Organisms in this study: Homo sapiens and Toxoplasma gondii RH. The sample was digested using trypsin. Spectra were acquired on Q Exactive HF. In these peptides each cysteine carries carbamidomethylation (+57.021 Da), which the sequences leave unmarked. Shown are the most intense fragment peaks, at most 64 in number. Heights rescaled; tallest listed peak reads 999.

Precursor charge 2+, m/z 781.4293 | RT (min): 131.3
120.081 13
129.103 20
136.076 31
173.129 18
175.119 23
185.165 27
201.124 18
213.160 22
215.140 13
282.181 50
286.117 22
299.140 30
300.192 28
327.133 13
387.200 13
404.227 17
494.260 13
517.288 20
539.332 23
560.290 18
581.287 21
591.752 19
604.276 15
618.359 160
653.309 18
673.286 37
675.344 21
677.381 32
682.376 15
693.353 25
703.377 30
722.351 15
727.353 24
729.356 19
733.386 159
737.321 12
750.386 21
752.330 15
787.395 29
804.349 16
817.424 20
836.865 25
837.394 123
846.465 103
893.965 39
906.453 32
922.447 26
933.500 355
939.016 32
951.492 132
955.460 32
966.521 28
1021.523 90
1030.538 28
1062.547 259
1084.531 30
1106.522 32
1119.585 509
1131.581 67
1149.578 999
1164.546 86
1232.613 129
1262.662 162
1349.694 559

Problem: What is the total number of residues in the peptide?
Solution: 14 amino acid residues.

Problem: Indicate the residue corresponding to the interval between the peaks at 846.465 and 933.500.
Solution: Gap 87.035: serine (S), residue mass 87.032.

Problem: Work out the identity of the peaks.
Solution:
175.119	y1 +R
404.227	y3 +QT
618.359	y5 +TI
733.386	y6 +D
846.465	y7 +I
933.500	y8 +S
1062.547	y9 +E
1149.578	y10 +S
1262.662	y11 +I
1349.694	y12 +S
675.344	y12++
213.160	b2 +VL
300.192	b3 +S
387.200	y3-NH3
282.181	b3-H2O
185.165	a2
173.129	internal LS-CO
201.124	internal LS
215.140	internal TI

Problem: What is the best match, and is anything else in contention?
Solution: VLSISESIDTIQTR, high

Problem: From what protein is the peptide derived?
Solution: Uncharacterized protein (TGVEG_260520, V4ZIE7, Toxoplasma gondii), residues 429 to 442 (other genes whose proteins hold it: 1).

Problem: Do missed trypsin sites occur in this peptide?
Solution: Zero missed sites.

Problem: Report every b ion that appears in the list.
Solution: b2 and b3.